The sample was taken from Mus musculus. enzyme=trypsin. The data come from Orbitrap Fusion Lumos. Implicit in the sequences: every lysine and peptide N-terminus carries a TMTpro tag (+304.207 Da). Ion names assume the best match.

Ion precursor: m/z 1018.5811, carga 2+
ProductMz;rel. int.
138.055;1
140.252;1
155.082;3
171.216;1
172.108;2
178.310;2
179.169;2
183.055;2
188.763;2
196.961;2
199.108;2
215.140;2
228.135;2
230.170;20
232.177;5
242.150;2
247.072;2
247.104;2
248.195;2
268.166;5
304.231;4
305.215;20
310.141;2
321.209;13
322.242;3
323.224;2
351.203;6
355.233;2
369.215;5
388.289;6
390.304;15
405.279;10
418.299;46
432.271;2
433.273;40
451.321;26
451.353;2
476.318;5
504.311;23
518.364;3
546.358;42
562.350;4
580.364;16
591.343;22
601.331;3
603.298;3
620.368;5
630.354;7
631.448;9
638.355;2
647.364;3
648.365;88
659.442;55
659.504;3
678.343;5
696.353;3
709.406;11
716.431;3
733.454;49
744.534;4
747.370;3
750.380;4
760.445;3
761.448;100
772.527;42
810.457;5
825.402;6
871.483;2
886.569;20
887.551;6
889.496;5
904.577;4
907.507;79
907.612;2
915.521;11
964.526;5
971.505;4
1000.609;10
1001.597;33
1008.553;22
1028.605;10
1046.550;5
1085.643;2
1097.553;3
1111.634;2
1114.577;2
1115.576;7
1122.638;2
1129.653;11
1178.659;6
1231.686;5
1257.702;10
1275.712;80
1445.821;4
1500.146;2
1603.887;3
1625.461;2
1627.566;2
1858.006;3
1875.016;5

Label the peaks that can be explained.
451.321 (y1 +K), 580.364 (y2 +E), 709.406 (y3 +E), 810.457 (y4 +T), 907.507 (y5 +P), 1008.553 (y6 +T), 1178.659 (y8 +GL), 1275.712 (y9 +P), 638.355 (y9 2+), 1445.821 (y11 +GI), 1603.887 (y13 +AS), 433.273 (b1 +Q), 504.311 (b2 +A), 591.343 (b3 +S), 648.365 (b4 +G), 761.448 (b5 +I), 915.521 (b7 +PG), 1028.605 (b8 +L), 1129.653 (b9 +T), 562.350 (y2-H2O), 889.496 (y5-H2O), 1257.702 (y9-H2O), 630.354 (b4-H2O), 1111.634 (b9-H2O), 405.279 (a1), 476.318 (a2), 620.368 (a4), 733.454 (a5), 1000.609 (a8), 155.082 (int PG), 199.108 (int TP), 215.140 (int LT), 268.166 (int GIP), 369.215 (int PGLT), 305.215 (whole tag)

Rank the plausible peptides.
QASGIPGLTPTEEK, confident, 99%

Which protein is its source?
Cytochrome P450 20A1 (Cyp20a1, Q8BKE6), residues 28 to 41.

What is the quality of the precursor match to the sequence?
Taking 1018.5796 as the calculated m/z, the error equals +1.5 ppm.

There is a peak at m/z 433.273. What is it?
mz=433.273; ion=b1; description=the first residue (Q), charge 1+